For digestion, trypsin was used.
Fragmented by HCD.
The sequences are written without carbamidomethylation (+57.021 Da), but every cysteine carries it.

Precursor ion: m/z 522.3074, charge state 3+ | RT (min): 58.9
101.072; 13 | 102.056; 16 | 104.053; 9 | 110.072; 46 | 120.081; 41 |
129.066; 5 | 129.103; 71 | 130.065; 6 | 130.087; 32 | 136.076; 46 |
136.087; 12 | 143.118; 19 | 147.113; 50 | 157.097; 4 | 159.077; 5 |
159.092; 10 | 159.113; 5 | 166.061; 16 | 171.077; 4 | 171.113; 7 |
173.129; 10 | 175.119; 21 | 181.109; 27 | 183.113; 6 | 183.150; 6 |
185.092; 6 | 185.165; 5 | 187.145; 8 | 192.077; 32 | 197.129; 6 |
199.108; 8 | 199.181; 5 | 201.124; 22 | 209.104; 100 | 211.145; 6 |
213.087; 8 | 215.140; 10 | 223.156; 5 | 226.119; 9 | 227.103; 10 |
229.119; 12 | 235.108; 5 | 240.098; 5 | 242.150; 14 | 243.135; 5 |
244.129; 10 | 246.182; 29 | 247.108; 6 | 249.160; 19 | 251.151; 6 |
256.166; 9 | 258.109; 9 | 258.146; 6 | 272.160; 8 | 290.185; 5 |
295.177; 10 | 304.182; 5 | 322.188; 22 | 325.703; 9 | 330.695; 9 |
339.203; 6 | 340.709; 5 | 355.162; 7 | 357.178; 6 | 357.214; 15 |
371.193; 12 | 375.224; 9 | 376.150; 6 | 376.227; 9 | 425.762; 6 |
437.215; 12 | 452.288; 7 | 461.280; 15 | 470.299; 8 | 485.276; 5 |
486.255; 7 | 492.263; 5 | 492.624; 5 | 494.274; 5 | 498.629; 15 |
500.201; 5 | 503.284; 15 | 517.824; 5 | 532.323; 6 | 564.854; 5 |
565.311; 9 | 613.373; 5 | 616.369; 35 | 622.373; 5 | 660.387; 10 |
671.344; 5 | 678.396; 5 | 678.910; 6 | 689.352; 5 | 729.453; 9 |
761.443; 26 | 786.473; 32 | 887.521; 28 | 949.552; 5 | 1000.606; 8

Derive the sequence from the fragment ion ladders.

The neutral mass is 1563.900 Da for the 3+ precursor at m/z 522.3074.

Stepping through the y ions from the C-terminus, beginning from water plus a proton (19.018):
y1 147.113: +128.095 = K
y2 246.182: +99.069 = V
y3 375.224: +129.042 = E
y4 503.284: +128.060 = Q
y5 616.369: +113.085 = L/I
y6 729.453: +113.084 = L/I
y7 786.473: +57.020 = G
y8 887.521: +101.048 = T
y9 1000.606: +113.085 = L/I
Last y ion to whole peptide (MH+): 564.30 = a stretch of undetermined residues

b ions: N-terminus first, starting mass one proton (1.007):
b2 209.104: +208.097 = possibly A + H (order not shown)
b3 322.188: +113.084 = L/I
b4 437.215: +115.027 = D
b5 565.311: +128.096 = K
b6 678.396: +113.085 = L/I
b(n) 949.552: +271.156 = a stretch of undetermined residues

Reading, N- to C-terminus: [208.097 Da]LDKLTGLLQEVK (unresolved stretches are given as masses). L is written for L/I.

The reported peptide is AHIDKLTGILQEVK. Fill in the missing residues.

208.097 Da is AH, whose residues add up to 208.096.
The whole peptide comes to 1563.898 Da, against 1563.900 measured.

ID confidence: 0.99
Peak labels: 147.11 is y1, 246.18 is y2, 375.22 is y3, 503.28 is y4, 616.37 is y5, 729.45 is y6, 786.47 is y7, 887.52 is y8, 1000.61 is y9, 564.85 is y10²⁺, 622.37 is y11²⁺, 678.91 is y12²⁺, 498.63 is y13³⁺, 209.10 is b2, 322.19 is b3, 437.22 is b4, 565.31 is b5, 678.40 is b6, 949.55 is b9, 129.10 is y1-H2O, 130.09 is y1-NH3, 357.21 is y3-H2O, 485.28 is y4-H2O, 486.26 is y4-NH3, 660.39 is b6-H2O, 330.70 is b6-H2O²⁺, 181.11 is a2, 143.12 is internal-GI-CO, 159.08 is internal-TG, 171.11 is internal-GI, 187.15 is internal-LT-CO, 197.13 is internal-LT-H2O, 201.12 is internal-ID-CO, 215.14 is internal-LT, 223.16 is internal-HI-CO, 229.12 is internal-ID, 240.10 is internal-QE-H2O, 242.15 is internal-LQ, 244.13 is internal-DK, 251.15 is internal-HI, 258.11 is internal-QE, 272.16 is internal-LTG, 357.18 is internal-QEV, 371.19 is internal-LQE, 470.30 is internal-IDKL, 494.27 is internal-HIDK, 101.07 is imm. Q, 102.06 is imm. E, 110.07 is imm. H